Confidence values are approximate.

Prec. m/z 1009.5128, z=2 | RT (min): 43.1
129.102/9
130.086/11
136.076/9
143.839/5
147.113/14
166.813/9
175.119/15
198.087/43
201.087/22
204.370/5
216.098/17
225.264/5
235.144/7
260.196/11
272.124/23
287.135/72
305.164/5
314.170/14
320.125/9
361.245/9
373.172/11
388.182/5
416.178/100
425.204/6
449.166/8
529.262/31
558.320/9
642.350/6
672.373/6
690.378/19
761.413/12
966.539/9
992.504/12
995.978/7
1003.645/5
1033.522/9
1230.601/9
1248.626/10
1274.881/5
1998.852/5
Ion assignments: y1 at 147.113, y2 at 260.196, y3 at 361.245, y7 at 690.378, y8 at 761.413, y11 at 1033.522, y13 at 1248.626, b2 at 216.098, b3 at 287.135, b4 at 416.178, b5 at 529.262, b6 at 642.350, y1-H2O at 129.102, y1-NH3 at 130.086, y5-H2O at 558.320, y7-H2O at 672.373, y13-H2O at 1230.601, b2-H2O at 198.087, a4 at 388.182, AE internal at 201.087, AAE internal at 272.124, AEL internal at 314.170
Hits:
#1 [+43.0058]-TAAELLQSQGSQAGGSQTLK (prob. 99%)
Mods: carbamylation on the N-terminus | Monoisotopic mass: 2017.0076 Da | Precursor mass error: +1.7 ppm | Taxon: Homo sapiens | Measured neutral mass: 2017.011 Da | Order not fixed by the main ion series: T1-A2, S8-Q9, G10-Q12, G14-Q17

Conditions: The origin of the sample is Homo sapiens. Experimental condition: clinical group: histologically normal; time: adult; material: CD4+ T cells; extract: basic reversed-phase peptide fractionation; method: basic reversed-phase fractionation, LTQ Orbitrap Velos; fraction: 05. The sample was digested using trypsin. MS/MS fragmentation: HCD.